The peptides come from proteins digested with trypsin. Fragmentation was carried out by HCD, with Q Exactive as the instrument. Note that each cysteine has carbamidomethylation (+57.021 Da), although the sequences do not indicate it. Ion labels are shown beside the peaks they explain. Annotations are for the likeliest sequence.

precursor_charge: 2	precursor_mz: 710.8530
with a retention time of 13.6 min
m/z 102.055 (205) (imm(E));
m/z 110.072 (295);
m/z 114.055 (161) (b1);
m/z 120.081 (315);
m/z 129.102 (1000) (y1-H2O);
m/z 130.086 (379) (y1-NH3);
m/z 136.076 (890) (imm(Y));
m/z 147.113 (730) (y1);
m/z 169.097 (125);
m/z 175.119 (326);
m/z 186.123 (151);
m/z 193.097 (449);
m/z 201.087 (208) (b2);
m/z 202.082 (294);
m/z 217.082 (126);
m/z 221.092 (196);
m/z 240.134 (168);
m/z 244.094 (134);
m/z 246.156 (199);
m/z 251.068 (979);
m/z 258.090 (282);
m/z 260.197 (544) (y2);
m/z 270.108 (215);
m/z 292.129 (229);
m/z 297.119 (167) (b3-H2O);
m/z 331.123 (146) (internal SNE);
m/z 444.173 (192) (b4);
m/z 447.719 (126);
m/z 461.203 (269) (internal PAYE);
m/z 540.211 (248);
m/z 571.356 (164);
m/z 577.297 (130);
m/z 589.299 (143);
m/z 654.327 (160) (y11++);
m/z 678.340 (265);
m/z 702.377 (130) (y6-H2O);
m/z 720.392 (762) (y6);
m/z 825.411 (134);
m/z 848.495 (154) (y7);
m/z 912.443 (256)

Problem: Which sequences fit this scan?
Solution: [+42.0106]-ASNEEKPAYELK (99%)

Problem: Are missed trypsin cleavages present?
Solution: None were missed.

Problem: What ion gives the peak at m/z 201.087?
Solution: The ion b2 accounts for m/z 201.087: the first 2 residues (AS), charge 1+.

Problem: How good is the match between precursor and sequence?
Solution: With a calculated m/z of 710.8514, the error comes to +2.3 ppm.

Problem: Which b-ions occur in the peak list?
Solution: b1, b2 and b4.